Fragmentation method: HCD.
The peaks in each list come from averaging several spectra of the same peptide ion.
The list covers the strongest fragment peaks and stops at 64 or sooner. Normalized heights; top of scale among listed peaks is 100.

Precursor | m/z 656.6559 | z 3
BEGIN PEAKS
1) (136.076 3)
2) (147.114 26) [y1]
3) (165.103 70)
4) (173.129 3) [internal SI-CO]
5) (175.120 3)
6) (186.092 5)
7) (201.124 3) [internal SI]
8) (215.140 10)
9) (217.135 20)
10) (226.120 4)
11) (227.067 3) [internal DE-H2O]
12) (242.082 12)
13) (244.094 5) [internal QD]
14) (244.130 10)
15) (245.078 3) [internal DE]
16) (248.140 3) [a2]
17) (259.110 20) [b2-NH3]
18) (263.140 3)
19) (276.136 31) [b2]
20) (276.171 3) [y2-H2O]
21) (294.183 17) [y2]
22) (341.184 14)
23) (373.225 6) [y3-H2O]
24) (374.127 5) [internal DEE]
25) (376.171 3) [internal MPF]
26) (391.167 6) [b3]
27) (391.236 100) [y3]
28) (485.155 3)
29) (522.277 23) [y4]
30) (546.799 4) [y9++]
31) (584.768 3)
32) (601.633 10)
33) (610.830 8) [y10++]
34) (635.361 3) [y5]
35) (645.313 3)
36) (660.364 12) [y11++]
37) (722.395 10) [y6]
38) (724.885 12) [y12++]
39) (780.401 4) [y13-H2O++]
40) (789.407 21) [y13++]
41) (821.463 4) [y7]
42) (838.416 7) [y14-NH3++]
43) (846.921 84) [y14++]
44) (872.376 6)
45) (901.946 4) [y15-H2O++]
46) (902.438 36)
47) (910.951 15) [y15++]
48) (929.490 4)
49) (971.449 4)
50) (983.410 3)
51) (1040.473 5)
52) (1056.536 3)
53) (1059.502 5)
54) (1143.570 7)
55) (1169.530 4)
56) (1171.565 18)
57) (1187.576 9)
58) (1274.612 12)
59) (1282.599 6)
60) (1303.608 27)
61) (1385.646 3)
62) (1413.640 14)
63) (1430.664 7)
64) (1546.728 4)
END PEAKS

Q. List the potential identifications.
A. FQDEEVQRDVSIMPFK
Certainty: 0.99
Next best: -

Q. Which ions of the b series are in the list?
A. b2 and b3.